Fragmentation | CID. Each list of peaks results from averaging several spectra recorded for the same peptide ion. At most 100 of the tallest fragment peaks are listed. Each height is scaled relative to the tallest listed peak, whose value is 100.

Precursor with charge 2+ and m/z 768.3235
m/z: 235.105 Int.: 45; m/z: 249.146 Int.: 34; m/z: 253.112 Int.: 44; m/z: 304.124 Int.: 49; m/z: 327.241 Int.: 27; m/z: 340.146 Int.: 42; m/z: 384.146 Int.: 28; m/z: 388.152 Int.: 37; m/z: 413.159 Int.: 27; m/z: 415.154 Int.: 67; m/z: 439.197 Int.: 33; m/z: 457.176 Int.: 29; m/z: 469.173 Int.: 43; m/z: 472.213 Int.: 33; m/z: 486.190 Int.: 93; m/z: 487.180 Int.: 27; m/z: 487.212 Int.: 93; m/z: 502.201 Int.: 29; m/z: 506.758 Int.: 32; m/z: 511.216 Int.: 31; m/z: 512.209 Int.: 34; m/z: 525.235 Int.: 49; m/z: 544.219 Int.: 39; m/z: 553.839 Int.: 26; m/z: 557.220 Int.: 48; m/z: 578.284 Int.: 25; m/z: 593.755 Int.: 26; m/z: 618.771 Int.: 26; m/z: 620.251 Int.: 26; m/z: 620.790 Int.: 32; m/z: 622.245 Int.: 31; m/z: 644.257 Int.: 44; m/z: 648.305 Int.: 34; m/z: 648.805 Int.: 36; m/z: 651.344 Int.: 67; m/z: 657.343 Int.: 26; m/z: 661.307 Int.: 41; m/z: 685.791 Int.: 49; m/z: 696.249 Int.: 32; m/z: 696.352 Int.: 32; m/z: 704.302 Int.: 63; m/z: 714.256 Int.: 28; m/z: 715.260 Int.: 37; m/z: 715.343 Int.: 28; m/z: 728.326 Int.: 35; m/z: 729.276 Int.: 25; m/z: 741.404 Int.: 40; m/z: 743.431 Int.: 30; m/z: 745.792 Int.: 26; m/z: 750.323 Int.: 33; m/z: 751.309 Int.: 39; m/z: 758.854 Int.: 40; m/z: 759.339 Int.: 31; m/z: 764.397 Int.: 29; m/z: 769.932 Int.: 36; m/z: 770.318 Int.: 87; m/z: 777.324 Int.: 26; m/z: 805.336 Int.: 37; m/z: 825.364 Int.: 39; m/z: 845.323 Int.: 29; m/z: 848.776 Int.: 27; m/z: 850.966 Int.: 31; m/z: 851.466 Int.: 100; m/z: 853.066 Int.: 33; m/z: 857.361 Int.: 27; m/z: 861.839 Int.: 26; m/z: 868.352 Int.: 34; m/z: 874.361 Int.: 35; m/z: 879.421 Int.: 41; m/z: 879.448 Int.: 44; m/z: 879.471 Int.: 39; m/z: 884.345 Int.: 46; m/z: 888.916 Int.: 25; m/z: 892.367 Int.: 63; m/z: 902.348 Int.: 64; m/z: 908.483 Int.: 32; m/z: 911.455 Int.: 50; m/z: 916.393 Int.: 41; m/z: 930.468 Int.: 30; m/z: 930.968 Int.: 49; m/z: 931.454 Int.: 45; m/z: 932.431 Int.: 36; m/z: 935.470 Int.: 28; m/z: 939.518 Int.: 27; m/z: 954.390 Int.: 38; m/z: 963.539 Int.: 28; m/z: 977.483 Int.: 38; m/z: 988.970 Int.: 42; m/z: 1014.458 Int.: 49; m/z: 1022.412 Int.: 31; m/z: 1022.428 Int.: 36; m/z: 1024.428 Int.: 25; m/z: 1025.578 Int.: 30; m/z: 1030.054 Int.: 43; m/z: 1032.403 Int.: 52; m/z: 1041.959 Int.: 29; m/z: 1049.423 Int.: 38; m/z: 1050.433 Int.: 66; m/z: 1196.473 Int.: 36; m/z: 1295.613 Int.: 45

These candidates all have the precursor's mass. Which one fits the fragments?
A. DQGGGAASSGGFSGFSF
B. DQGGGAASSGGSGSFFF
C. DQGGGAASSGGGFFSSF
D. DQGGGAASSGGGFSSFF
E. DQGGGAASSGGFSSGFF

C, namely DQGGGAASSGGGFFSSF.

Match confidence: high
Fragment assignments: y2-H2O at 235.105; y2 at 253.112; y3 at 340.146; b5 at 415.154; internal GFFS at 439.197; b6-NH3 at 469.173; b6 at 486.190; y4 at 487.212; b7 at 557.220; b8 at 644.257; b9-NH3 at 714.256; y8 at 805.336; b11 at 845.323; y9-H2O at 874.361; b12-H2O at 884.345; y9 at 892.367; b12 at 902.348; b13-NH3 at 1032.403; b13 at 1049.423; y11 at 1050.433; b14 at 1196.473